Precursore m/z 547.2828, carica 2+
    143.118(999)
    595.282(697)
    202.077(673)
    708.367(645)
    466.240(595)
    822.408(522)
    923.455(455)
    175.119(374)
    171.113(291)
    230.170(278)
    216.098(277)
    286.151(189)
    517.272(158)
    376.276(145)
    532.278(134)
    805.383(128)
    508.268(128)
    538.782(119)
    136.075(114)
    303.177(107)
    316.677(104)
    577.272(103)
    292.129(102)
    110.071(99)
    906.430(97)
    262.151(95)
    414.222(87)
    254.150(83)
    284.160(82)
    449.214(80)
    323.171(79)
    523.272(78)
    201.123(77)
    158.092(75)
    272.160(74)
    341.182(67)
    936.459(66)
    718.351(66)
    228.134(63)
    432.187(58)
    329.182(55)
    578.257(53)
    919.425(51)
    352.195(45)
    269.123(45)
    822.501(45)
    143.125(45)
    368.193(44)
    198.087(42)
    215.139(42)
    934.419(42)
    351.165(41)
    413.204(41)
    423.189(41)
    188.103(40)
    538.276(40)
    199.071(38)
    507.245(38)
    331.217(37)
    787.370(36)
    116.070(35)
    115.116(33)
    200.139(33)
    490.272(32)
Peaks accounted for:
  175.12 y1 +R
  303.18 y2 +Q
  466.24 y3 +Y
  595.28 y4 +E
  708.37 y5 +L
  822.41 y6 +N
  923.46 y7 +T
  171.11 b2 +GL
  272.16 b3 +T
  158.09 y1-NH3
  286.15 y2-NH3
  449.21 y3-NH3
  577.27 y4-H2O
  578.26 y4-NH3
  805.38 y6-NH3
  906.43 y7-NH3
  254.15 b3-H2O
  368.19 b4-H2O
  143.12 a2
  538.28 precursor-H2O^2
  188.10 internal TN-CO
  198.09 internal TN-H2O
  200.14 internal NL-CO
  215.14 internal LT
  216.10 internal TN
  228.13 internal NL
  292.13 internal YQ
  329.18 internal LTN
  136.08 imm(Y)
Peptide: GLTNLEYQR (65%); or GITNLEYQR (30%)
The sequence fits with Ile and with Leu.
Neutral mass: 1092.551 Da

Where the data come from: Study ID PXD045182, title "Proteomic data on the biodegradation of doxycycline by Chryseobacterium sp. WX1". Sampled organism(s): Chryseobacterium sp. P567. The sample: strain: WX1; material: cells; time: 24 h; medium: doxycycline degradation medium. Enzyme: trypsin. Instrument: Orbitrap Exploris 480, HCD.